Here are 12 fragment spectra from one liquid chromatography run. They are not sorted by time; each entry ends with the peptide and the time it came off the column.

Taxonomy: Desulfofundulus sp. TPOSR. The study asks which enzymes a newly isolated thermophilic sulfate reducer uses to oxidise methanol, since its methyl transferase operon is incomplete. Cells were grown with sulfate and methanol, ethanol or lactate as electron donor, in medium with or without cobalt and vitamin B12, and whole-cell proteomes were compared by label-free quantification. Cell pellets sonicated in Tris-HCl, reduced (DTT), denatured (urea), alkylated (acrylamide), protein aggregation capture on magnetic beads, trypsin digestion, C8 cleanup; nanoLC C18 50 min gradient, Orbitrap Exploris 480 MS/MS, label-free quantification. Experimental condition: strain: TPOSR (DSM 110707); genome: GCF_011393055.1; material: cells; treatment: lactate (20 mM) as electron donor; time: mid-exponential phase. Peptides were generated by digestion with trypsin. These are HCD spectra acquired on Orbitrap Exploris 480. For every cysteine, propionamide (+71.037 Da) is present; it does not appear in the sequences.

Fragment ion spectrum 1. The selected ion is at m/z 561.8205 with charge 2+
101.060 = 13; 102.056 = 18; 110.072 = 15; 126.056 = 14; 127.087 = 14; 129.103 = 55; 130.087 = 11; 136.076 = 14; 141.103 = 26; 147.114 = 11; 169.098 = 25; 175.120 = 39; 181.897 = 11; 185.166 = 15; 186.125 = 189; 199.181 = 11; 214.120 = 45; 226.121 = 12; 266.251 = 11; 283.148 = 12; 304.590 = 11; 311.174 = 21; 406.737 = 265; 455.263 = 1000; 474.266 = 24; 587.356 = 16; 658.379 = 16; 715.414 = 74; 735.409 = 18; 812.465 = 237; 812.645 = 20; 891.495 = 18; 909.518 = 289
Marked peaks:
455.263 y9++
909.518 y9+
406.737 y8++
812.465 y8+
186.125 a2+
715.414 y7+
214.120 b2+
175.120 y1+
474.266 y4+
311.174 b3+
102.056 Imm-E
587.356 y5+
226.121 int PGA
Ranking:
  NVPPGALGIER: 99%
Eluted at 21.5 min

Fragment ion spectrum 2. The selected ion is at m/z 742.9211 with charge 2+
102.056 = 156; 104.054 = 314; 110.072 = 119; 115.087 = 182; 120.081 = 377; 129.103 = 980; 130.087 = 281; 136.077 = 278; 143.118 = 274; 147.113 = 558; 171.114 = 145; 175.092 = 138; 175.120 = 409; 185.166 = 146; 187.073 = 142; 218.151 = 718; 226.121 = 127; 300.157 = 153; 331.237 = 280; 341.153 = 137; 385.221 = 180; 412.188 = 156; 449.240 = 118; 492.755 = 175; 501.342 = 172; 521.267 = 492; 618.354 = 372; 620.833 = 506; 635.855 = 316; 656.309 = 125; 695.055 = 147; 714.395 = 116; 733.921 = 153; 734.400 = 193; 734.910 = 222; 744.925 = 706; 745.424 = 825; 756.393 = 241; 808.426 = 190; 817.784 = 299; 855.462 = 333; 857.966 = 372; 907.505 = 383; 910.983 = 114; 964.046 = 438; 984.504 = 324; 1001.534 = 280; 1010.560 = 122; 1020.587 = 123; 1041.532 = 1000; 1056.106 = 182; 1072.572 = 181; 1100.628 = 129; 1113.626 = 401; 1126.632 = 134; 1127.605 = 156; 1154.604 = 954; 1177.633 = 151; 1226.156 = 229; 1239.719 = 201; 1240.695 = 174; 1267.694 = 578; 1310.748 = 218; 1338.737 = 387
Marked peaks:
1041.532 b9+
129.103 y1-H2O+
1154.604 b10+
218.151 y2+
1267.694 b11+
147.113 y1+
521.267 b9++
1338.737 b12+
855.462 b7+
984.504 b8+
130.087 y1-NH3+
331.237 y3+
756.393 b6+
385.221 b3+
492.755 b8++
501.342 y5+
102.056 Imm-E
733.921 parent-H2O++
300.157 int EGL
1100.628 y10+
Ranking:
  RLDELEVEGLLAK: 99%
Eluted at 32.2 min

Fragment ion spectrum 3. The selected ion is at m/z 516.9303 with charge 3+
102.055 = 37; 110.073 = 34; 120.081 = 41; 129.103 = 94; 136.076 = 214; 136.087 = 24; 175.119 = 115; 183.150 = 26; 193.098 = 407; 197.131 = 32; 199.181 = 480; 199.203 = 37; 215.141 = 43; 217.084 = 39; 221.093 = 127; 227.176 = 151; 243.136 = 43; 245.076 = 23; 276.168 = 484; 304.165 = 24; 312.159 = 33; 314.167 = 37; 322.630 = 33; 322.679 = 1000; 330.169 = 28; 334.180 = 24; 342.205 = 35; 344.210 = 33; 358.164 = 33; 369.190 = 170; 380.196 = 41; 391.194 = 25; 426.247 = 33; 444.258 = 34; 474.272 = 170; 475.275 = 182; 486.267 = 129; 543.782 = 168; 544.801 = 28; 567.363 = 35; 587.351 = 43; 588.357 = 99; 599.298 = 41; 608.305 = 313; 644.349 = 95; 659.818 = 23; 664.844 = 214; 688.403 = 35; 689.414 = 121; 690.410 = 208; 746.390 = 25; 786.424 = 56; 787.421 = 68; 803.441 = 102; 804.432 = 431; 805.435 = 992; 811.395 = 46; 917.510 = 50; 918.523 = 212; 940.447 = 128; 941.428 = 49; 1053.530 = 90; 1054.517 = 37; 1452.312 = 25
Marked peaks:
322.679 y5++
276.168 y2+
193.098 a2+
608.305 y10++
136.076 Imm-Y
664.844 y11++
369.190 int DPR
543.782 y9++
486.267 y8++
221.093 b2+
175.119 y1+
644.349 y5+
215.141 int IE-CO
243.136 int IE
599.298 y10-H2O++
380.196 y6++
217.084 int DT
102.055 Imm-E
314.167 y5-NH3++
358.164 int IED
746.390 y12++
391.194 y3+
334.180 b3+
245.076 int ED
Ranking:
  GYIEDVIDPRDTR: 99%
Eluted at 28.2 min

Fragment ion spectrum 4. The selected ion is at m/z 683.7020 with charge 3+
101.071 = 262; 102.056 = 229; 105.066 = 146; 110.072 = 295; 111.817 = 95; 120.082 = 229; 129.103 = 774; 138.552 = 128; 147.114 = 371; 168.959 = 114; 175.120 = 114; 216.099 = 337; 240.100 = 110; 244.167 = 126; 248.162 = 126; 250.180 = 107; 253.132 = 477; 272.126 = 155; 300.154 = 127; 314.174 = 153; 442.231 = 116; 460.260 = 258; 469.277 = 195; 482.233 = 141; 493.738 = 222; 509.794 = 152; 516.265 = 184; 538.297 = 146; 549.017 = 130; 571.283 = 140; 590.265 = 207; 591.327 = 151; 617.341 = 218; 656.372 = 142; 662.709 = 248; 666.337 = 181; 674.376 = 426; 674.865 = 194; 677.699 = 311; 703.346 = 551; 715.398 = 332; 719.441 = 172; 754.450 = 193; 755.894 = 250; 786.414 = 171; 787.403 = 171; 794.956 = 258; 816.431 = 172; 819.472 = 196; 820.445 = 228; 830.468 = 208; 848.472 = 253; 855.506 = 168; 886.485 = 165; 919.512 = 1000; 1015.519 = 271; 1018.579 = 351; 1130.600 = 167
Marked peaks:
919.512 y8+
129.103 y1-H2O+
703.346 b6+
147.114 y1+
1018.579 y9+
677.699 parent-H2O+++
101.071 Imm-Q
460.260 y8++
794.956 y14++
848.472 y7+
102.056 Imm-E
617.341 y11++
830.468 y15++
590.265 b5+
516.265 b9++
719.441 y6+
816.431 b7+
1130.600 b10+
314.174 int AEL
509.794 y9++
591.327 y5+
300.154 int VAE
248.162 y2+
Ranking:
  M(ox)NKAELISQVAEKTELTK: 99%
Eluted at 24.6 min

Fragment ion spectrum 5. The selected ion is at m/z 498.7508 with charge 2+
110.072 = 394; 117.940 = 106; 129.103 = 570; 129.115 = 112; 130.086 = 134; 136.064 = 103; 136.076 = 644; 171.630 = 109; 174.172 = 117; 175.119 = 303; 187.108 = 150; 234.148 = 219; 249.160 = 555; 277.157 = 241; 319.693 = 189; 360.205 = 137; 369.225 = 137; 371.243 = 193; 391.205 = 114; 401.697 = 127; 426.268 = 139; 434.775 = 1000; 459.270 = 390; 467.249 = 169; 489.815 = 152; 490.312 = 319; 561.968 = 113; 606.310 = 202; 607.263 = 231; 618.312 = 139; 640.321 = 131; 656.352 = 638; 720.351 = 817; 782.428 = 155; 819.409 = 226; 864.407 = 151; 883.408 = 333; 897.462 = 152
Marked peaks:
720.351 y6+
136.076 Imm-Y
656.352 y6-CH4SO+
249.160 a2+
459.270 y4+
883.408 y7+
175.119 y1+
277.157 b2+
606.310 y5+
360.205 y3+
391.205 b3+
129.115 Imm-R
Ranking:
  IYNM(ox)VANR: 99%
Eluted at 12.1 min

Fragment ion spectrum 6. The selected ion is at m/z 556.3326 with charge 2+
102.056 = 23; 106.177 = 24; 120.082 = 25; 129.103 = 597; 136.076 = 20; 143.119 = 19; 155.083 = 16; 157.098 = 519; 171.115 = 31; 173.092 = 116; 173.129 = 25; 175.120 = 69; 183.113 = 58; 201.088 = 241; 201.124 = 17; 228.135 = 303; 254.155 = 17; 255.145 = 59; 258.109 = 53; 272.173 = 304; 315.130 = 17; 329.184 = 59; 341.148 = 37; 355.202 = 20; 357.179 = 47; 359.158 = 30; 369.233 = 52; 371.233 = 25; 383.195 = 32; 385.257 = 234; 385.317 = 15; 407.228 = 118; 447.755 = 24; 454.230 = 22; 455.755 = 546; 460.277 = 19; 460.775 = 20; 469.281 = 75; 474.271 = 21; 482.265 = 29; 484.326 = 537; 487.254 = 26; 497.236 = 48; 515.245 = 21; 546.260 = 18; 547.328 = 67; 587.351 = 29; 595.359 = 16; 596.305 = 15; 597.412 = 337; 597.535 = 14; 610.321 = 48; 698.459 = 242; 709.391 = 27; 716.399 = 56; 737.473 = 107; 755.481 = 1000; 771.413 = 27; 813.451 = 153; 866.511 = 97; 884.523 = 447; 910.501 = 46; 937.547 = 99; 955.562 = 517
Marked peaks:
755.481 y7+
129.103 a2+
484.326 y4+
157.098 b2+
955.562 y9+
884.523 y8+
597.412 y5+
272.173 y2+
228.135 b3+
698.459 y6+
201.088 int AE
385.257 y3+
173.092 int AE-CO
737.473 y7-H2O+
937.547 b10+
866.511 y8-H2O+
469.281 y9-H2O++
175.120 y1+
547.328 parent-H2O++
255.145 y2-NH3+
329.184 a4+
258.109 int AEG
497.236 b6-H2O+
610.321 b7-H2O+
357.179 b4+
171.115 int VA
359.158 int AEGT
709.391 b8-H2O+
487.254 a6+
371.233 int GTIV
102.056 Imm-E
515.245 b6+
143.119 int VA-CO
Ranking:
  GVAEGTIVIPR: 99%
Likely interfering peptide: LSPPELVAER (2+, m/z 555.81): b2+ 201.124, y4+ 474.271, y5+ 587.351, y6+ 716.399, y7+ 813.451, y8+ 910.501
Eluted at 25.4 min

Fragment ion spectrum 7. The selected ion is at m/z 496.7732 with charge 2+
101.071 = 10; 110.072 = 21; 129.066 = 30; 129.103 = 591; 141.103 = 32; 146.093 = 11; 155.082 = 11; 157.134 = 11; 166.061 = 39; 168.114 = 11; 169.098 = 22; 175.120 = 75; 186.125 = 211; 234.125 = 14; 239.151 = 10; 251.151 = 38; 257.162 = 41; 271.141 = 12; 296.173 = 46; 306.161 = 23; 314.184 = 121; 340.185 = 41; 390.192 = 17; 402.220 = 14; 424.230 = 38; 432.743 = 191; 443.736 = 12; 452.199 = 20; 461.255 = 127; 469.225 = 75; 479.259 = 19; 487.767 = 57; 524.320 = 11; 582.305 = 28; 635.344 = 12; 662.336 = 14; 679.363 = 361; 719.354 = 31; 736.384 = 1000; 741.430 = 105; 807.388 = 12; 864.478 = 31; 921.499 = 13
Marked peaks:
736.384 y6+
679.363 y5+
186.125 int GK
432.743 y7++
461.255 y8++
314.184 b4+
175.120 y1+
469.225 y3+
487.767 parent-H2O++
296.173 b4-H2O+
340.185 y5++
257.162 b3+
424.230 y7-NH3++
864.478 y7+
719.354 y6-NH3+
129.066 b2+
582.305 y4+
306.161 y2+
452.199 y3-NH3+
662.336 y5-NH3+
921.499 y8+
155.082 int GP
524.320 b6+
239.151 b3-H2O+
101.071 a2+
Ranking:
  AGKGPIYMR: 99%
Eluted at 14.9 min

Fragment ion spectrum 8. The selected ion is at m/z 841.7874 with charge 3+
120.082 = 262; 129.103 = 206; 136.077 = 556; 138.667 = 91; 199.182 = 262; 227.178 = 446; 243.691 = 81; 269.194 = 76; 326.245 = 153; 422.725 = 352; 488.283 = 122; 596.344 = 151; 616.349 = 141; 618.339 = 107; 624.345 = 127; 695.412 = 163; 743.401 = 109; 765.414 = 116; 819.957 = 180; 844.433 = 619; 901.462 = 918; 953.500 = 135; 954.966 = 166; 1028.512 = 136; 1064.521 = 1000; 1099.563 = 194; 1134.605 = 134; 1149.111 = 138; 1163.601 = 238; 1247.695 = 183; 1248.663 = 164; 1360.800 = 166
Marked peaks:
1064.521 y9+
901.462 y8+
844.433 y7+
136.077 Imm-Y
227.178 b2+
422.725 y7++
120.082 Imm-F
199.182 a2+
1163.601 y10+
1099.563 y18++
1247.695 b10+
695.412 int PKQELV
326.245 b3+
596.344 int PKQEL
616.349 y5+
1149.111 y19++
953.500 y16++
624.345 b10++
488.283 y4+
765.414 b6+
618.339 b5+
Ranking:
  LLVYEFPKQELVYGPMQIEAR: 99%
Eluted at 39.9 min

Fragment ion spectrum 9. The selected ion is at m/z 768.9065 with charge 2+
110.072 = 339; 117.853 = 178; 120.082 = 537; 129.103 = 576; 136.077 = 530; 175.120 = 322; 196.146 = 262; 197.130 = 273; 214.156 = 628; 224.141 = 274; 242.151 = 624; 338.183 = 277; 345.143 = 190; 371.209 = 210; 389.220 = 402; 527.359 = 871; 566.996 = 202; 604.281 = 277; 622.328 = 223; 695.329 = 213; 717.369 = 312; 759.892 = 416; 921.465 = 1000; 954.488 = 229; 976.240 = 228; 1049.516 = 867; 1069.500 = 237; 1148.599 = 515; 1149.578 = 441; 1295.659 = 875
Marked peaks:
921.465 y7+
1295.659 y10+
1049.516 y8+
214.156 a2+
242.151 b2+
120.082 Imm-F
136.077 Imm-Y
1148.599 y9+
759.892 parent-H2O++
389.220 b3+
110.072 Imm-H
175.120 y1+
717.369 y5+
338.183 y2+
604.281 y4+
224.141 b2-H2O+
371.209 b3-H2O+
Ranking:
  QIFVQGFLHEYR: 99%
Eluted at 33.3 min

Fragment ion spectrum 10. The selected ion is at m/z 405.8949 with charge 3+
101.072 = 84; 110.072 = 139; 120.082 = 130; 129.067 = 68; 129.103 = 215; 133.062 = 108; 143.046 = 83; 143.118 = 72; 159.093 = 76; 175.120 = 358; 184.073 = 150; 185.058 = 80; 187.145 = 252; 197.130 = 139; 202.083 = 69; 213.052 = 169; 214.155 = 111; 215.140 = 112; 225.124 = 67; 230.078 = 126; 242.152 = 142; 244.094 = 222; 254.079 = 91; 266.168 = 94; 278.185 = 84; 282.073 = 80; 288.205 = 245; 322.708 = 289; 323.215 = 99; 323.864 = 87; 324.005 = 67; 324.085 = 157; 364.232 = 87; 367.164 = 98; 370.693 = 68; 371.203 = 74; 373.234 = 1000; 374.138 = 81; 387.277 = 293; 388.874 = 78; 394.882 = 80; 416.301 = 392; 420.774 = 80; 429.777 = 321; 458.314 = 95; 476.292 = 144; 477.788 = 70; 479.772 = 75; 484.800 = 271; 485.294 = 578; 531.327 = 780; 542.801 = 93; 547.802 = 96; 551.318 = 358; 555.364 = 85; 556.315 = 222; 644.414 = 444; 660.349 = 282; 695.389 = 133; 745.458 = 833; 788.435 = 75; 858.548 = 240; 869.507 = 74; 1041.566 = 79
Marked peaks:
373.234 y6++
745.458 y6+
531.327 y4+
485.294 y8-NH3++
644.414 y5+
416.301 y3+
175.120 y1+
551.318 y9++
429.777 y7++
322.708 y5++
484.800 y8-H2O++
187.145 int IT-CO
288.205 y2+
858.548 y7+
244.094 int DQ
213.052 b2-NH3+
242.152 int QI
197.130 int IT-H2O
230.078 b2+
215.140 int IT
214.155 int QI-CO
266.168 y4++
364.232 y6-H2O++
101.072 Imm-Q
420.774 y7-H2O++
1041.566 b9+
202.083 a2+
Ranking:
  NDQITLDKIR: 99%
Likely interfering peptide: LFRENPAVLR (3+, m/z 405.57): y3+ 387.277, y4+ 458.314, y5+ 555.364, b5+ 660.349
Eluted at 20.6 min

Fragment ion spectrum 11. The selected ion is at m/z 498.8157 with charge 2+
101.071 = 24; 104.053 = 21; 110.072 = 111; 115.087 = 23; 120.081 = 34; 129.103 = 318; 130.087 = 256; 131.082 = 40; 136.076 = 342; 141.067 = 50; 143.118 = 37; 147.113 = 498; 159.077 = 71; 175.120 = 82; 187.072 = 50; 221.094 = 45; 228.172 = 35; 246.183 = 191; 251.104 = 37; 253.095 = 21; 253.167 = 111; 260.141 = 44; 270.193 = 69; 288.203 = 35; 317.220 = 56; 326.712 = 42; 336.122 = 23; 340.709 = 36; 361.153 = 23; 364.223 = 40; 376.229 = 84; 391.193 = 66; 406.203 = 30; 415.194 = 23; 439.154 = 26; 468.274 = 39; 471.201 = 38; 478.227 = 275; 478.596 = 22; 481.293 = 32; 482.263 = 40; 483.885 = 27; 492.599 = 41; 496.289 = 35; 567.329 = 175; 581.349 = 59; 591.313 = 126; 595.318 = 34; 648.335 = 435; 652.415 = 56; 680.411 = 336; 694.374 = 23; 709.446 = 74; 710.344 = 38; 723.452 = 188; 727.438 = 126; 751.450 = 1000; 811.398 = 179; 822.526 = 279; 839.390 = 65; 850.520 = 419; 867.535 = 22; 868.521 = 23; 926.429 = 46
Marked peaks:
751.450 b7+
147.113 y1+
850.520 b8+
680.411 b6+
129.103 y1-H2O+
822.526 a8+
130.087 y1-NH3+
246.183 y2+
723.452 a7+
567.329 b5+
727.438 y7+
253.167 b2-NH3+
376.229 b7++
270.193 b2+
317.220 y3+
652.415 a6+
364.223 y7++
482.263 int PEALA
340.709 b6++
228.172 y2-H2O+
496.289 b4+
Ranking:
  LRPEALAVK: 99%
Eluted at 16.1 min

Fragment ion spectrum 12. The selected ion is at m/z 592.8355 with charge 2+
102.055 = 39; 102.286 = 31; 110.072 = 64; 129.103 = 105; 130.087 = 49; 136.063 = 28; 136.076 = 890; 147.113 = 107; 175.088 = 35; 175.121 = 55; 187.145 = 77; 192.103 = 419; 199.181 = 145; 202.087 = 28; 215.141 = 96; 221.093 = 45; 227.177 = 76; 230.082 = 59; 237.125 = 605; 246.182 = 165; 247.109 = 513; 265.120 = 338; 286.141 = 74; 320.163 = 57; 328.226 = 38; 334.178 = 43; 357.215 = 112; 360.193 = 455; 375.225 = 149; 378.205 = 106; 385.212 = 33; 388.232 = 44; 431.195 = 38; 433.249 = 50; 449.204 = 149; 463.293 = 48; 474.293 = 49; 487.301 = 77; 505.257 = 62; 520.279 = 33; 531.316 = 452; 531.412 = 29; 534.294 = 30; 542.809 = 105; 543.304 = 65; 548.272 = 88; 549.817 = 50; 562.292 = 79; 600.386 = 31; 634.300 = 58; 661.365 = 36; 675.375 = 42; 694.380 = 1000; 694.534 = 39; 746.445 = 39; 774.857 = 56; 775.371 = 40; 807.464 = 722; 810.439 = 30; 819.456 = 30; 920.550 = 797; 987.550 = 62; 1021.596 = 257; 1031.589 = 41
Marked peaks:
694.380 y6+
136.076 Imm-Y
920.550 y8+
807.464 y7+
237.125 a2+
247.109 b2-H2O+
360.193 b3-H2O+
531.316 y5+
265.120 b2+
1021.596 y9+
246.182 y2+
375.225 y3+
449.204 int YGVE
199.181 int LL-CO
357.215 y3-H2O+
147.113 y1+
378.205 b3+
129.103 y1-H2O+
215.141 int TL
187.145 int TL-CO
227.177 int LL
286.141 int GVE
320.163 int YGV
433.249 int LYGV
130.087 y1-NH3+
474.293 y4+
221.093 int YG
334.178 int LYG
102.055 Imm-E
328.226 int TLL
385.212 int GVEV
810.439 b7+
Ranking:
  YTLLYGVEVK: 99%
Eluted at 32.7 min